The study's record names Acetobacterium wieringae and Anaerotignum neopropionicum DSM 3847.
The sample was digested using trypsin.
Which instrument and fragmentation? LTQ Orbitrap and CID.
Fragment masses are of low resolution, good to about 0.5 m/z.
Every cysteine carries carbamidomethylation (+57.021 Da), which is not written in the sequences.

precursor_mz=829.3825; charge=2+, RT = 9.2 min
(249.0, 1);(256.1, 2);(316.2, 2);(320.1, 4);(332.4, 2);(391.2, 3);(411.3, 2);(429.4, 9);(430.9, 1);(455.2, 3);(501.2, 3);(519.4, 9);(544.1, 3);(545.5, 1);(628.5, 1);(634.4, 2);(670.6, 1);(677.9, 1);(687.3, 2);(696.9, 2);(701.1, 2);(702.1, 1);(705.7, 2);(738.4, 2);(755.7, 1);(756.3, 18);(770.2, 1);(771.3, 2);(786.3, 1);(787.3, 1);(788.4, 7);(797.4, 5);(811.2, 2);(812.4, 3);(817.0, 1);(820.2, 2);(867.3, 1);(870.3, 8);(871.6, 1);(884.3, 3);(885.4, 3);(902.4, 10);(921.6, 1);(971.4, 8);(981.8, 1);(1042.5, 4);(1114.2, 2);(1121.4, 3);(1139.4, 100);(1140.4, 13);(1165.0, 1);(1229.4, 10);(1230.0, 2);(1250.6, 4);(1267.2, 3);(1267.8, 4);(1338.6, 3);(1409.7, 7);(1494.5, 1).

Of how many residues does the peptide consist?
The peptide has 16 residues.

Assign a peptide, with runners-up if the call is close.
TM(+15.99)AAQPATNPDDPNAK, 99%

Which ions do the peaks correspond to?
| m/z | ion |
|---|---|
| 320.1 | b(3) |
| 391.2 | b(4) |
| 429.4 | y(4) |
| 501.2 | b(5)-H2O |
| 519.4 | b(5) |
| 544.1 | y(5) |
| 634.4 | y(12)²⁺ |
| 687.3 | b(7) |
| 738.4 | y(7)-H2O |
| 756.3 | y(7) |
| 788.4 | b(8) |
| 870.3 | y(8) |
| 884.3 | b(9)-H2O |
| 885.4 | b(9)-NH3 |
| 902.4 | b(9) |
| 1042.5 | y(10) |
| 1121.4 | y(11)-H2O |
| 1139.4 | y(11) |
| 1140.4 | y(11) isotope |
| 1229.4 | b(12) |
| 1250.6 | y(12)-NH3 |
| 1267.8 | y(12) |
| 1338.6 | y(13) |
| 1409.7 | y(14) |

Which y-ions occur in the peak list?
y4, y5, y7, y8, y10, y11, y12, y13 and y14.